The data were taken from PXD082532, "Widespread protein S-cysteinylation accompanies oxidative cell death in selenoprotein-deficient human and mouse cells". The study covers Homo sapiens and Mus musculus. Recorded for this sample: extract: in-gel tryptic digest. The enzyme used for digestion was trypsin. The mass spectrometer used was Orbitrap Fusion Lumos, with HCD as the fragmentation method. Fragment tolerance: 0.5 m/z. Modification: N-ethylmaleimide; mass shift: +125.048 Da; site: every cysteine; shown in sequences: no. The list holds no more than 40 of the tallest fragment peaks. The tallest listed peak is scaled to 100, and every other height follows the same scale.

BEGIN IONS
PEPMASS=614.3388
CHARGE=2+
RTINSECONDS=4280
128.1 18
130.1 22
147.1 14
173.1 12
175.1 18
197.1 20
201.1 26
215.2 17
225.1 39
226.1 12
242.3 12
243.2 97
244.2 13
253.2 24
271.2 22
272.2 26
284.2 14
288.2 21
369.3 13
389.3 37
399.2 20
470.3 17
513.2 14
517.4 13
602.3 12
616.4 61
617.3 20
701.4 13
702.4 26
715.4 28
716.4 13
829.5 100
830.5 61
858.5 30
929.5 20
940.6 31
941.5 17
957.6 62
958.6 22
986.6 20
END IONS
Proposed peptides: {"[Acetyl]-DLQNVNITLR": "80%"}
Measured neutral mass: 1226.663 Da
Explained peaks:
| m/z | ion |
|---|---|
| 130.1 | a1+ |
| 175.1 | y1+ |
| 243.2 | a2+ |
| 253.2 | b2-H2O+ |
| 271.2 | b2+ |
| 288.2 | y2+ |
| 389.3 | y3+ |
| 399.2 | b3+ |
| 513.2 | b4+ |
| 616.4 | y5+ |
| 617.3 | y5+ M+1 |
| 715.4 | y6+ |
| 716.4 | y6+ M+1 |
| 829.5 | y7+ |
| 830.5 | y7+ M+1 |
| 940.6 | b8+ |
| 941.5 | b8+ M+1 |
| 957.6 | y8+ |
| 958.6 | y8+ M+1 |